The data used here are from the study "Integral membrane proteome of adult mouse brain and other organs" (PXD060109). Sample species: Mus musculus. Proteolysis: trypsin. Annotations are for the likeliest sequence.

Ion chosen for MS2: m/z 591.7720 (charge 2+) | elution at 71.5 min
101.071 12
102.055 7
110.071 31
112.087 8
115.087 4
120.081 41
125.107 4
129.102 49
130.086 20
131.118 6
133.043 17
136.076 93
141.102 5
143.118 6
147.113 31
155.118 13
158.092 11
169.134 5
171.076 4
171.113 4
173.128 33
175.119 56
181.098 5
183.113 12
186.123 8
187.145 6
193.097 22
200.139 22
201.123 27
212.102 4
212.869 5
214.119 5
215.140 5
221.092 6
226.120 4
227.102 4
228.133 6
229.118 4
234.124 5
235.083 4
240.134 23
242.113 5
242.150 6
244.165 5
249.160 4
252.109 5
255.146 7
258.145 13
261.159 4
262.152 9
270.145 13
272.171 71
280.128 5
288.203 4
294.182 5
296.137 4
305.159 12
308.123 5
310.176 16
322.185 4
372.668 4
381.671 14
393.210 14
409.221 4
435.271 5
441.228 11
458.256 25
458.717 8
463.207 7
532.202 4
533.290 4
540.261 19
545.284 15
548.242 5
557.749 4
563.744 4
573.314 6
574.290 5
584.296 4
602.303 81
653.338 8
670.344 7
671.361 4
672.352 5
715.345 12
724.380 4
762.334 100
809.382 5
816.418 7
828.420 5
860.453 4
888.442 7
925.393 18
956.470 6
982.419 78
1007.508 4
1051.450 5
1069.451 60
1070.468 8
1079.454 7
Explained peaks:
ion	m/z
y1 +R	175.12
y4 +SPW	545.28
y5 +G	602.30
y6 +C[Carbamidomethyl]	762.33
y6(2+)	381.67
y7 +Y	925.39
y7(2+)	463.21
y8 +G	982.42
y9 +S	1069.45
b2 +LS	201.12
b3 +G	258.15
y1-NH3	158.09
y3-NH3	441.23
y5-H2O	584.30
y6-H2O(2+)	372.67
y9-H2O	1051.45
b2-H2O	183.11
b3-H2O	240.13
a2	173.13
GY-CO internal	193.10
GY internal	221.09
GSP internal	242.11
SGY internal	308.12
imm R-NH3	112.09
imm C(cam)	133.04
imm Y	136.08
Match: LSGYC[Carbamidomethyl]GSPWR (high, 98%)
Modified residues: carbamidomethylation on C5; Calculated mass: 1181.5288 Da; Cleavages seen: 7 of 9; From protein: Polyamine-transporting ATPase 13A2 (Atp13a2, Q9CTG6); Precursor neutral mass: 1181.529 Da